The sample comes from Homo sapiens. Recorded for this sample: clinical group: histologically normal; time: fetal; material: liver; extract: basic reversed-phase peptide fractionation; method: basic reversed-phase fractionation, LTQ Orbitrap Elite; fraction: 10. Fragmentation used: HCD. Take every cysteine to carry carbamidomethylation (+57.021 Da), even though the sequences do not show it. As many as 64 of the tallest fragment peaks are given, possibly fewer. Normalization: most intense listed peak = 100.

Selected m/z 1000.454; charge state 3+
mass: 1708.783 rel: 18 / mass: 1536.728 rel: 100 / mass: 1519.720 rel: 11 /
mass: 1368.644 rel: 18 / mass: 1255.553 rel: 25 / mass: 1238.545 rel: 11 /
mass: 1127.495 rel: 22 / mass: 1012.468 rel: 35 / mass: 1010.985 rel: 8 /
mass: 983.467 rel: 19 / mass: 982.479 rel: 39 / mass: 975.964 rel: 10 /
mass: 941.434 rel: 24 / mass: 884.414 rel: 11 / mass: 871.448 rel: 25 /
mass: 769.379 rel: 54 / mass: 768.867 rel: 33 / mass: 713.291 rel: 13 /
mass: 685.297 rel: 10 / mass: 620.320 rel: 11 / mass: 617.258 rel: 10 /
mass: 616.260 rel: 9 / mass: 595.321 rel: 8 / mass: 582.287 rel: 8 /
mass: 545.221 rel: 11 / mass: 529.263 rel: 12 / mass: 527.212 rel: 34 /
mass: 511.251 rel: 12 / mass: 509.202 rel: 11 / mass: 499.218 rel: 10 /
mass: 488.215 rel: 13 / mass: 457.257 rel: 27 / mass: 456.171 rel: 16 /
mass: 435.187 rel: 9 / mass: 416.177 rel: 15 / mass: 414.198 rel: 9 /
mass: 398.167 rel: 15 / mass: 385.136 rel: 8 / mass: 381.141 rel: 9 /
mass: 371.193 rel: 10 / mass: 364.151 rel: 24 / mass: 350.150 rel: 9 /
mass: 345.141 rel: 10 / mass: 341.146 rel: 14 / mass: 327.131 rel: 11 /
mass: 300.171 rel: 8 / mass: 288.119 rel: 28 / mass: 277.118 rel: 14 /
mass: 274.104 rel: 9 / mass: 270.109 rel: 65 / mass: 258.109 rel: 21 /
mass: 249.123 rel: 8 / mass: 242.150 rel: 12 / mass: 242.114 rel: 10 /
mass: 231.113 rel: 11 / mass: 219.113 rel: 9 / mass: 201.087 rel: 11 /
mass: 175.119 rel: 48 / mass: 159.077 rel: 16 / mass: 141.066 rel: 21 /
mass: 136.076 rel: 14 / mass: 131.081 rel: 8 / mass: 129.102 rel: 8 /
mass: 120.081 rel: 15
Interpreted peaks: y4 (595.321) | y6 (769.379) | y7 (884.414) | y8 (941.434) | y9 (1012.468) | y10 (1127.495) | y11 (1255.553) | y12 (1368.644) | y14 (1536.728) | y14++ (768.867) | y16 (1708.783) | y19++ (1010.985) | b2 (159.077) | b3 (288.119) | b4 (435.187) | y11-NH3 (1238.545) | y14-NH3 (1519.720) | b2-H2O (141.066) | b3-H2O (270.109) | b5-H2O (488.215) | b6-H2O (617.258) | a2 (131.081) | internal AE (201.087) | internal FA (219.113) | internal LQ (242.150) | internal EF-CO (249.123) | internal ADA (258.109) | internal SAD (274.104) | internal EF (277.118) | internal GDPA (341.146) | internal SADA (345.141) | internal DAAL (371.193) | internal QGDP (398.167) | internal LQGD (414.198) | Imm-F (120.081) | Imm-Y (136.076)
Sequence: GTEFAESADAALQGDPALQDAGDSSRKEY (confident)
Modifications: none
Monoisotopic mass: 2998.3428 Da
Share of listed intensity explained: 62%
Backbone bonds with an ion: 14 of 28
Protein: Glycophorin-C (GYPC, P04921)
Residues: 98-126
Measured neutral mass: 2998.340 Da
Residues the ladder does not order: G1-T2, A5-A10, A11-Q13, G14-D15, P16-A17, R26-Y29